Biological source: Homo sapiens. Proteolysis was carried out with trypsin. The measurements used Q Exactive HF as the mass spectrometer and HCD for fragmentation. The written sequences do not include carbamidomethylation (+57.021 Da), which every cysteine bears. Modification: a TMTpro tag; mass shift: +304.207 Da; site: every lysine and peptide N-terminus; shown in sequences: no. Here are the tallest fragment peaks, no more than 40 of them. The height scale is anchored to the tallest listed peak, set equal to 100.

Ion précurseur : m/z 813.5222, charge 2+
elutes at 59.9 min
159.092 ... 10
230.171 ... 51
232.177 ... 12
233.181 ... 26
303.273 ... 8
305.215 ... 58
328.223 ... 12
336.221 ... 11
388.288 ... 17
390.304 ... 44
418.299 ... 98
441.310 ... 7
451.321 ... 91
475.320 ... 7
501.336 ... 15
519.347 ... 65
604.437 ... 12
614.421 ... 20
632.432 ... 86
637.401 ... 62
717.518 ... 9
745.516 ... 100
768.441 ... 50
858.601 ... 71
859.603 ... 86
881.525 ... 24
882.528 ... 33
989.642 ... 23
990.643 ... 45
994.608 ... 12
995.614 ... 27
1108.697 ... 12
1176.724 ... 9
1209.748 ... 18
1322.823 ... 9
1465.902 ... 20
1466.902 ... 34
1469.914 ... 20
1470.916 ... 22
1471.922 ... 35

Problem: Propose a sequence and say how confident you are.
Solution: {"LTLLLMWK": "99%"}

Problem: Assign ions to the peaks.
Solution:
451.321 → y1 +K
637.401 → y2 +W
768.441 → y3 +M
881.525 → y4 +L
994.608 → y5 +L
418.299 → b1 +L
519.347 → b2 +T
632.432 → b3 +L
745.516 → b4 +L
858.601 → b5 +L
989.642 → b6 +M
501.336 → b2-H2O
614.421 → b3-H2O
390.304 → a1
604.437 → a3
717.518 → a4
328.223 → internal TLL
441.310 → internal TLLL
159.092 → W immonium
305.215 → whole tag

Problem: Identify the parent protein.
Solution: BRISC and BRCA1-A complex member 2 (BABAM2, Q9NXR7), residues 297 to 304.

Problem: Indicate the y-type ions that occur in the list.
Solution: y1, y2, y3, y4 and y5.